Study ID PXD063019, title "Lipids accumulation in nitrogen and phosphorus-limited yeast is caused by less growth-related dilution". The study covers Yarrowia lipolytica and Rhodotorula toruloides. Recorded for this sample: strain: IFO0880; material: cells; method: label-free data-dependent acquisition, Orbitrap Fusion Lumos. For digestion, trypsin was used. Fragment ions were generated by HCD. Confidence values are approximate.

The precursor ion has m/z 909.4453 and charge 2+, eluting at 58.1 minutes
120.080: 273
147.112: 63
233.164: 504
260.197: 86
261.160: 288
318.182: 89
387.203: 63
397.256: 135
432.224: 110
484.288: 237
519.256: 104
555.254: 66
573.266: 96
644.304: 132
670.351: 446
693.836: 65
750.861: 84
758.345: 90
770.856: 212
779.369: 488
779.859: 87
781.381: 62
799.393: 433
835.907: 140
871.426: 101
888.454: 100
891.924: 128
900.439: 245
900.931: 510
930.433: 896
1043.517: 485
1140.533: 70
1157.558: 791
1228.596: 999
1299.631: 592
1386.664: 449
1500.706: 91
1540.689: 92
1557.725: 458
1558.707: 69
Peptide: FLGNSAANLMEGESHLK
Match confidence: 99%
Elemental formula: C78H124N22O26S; Calculated monoisotopic mass: 1816.8778 Da; Share of listed intensity explained: 96%; Bond coverage: 15 of 16; Order taken from the database: G12-E13
Ions assigned:
120.080 immonium F
147.112 y1
233.164 a2
260.197 y2
261.160 b2
318.182 b3
397.256 y3
432.224 b4
484.288 y4
519.256 b5
573.266 b6-NH3
644.304 b7-NH3
670.351 y6
693.836 y13++
750.861 y14++
758.345 b8-NH3
779.369 y15++
779.859 b15++
781.381 y7-H2O
799.393 y7
835.907 y16++
871.426 b9-NH3
888.454 b9
900.439 precursor-H2O++
900.931 precursor-NH3++
930.433 y8
1043.517 y9
1140.533 y10-NH3
1157.558 y10
1228.596 y11
1299.631 y12
1386.664 y13
1500.706 y14
1540.689 b15-H2O
1557.725 y15
1558.707 b15